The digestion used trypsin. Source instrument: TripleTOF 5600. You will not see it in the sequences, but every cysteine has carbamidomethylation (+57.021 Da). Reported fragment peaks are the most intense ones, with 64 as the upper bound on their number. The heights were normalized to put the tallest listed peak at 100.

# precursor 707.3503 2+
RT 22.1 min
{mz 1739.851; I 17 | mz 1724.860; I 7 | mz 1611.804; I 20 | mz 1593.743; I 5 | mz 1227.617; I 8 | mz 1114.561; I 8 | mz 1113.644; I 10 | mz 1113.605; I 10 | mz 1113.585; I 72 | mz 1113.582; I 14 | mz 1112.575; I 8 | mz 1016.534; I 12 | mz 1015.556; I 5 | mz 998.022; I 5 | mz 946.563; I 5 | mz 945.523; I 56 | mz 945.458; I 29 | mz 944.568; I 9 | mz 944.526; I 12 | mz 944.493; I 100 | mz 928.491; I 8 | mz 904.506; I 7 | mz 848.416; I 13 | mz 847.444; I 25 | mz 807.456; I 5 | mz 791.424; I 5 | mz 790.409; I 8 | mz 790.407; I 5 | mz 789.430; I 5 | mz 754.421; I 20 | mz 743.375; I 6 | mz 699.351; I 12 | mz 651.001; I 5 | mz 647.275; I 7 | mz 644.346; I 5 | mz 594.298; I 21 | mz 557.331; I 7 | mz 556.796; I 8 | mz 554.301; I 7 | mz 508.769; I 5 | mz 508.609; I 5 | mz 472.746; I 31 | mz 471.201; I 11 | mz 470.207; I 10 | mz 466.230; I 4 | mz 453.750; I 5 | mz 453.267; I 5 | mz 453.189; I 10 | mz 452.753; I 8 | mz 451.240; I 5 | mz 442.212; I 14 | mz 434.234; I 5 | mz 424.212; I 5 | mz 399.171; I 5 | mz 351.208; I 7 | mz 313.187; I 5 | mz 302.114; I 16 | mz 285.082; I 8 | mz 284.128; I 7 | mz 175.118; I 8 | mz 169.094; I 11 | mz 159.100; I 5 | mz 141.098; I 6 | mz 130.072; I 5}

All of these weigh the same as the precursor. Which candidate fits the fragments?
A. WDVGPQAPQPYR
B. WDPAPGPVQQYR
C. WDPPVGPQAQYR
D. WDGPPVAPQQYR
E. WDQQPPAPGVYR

B; WDPAPGPVQQYR.

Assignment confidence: high, 99%
Marked peaks: 175.12 (y1), 594.30 (y4), 790.41 (y6), 847.44 (y7), 944.49 (y8), 472.75 (y8++), 1112.58 (y10), 556.80 (y10++), 1227.62 (y11), 302.11 (b2), 399.17 (b3), 470.21 (b4), 442.21 (a4)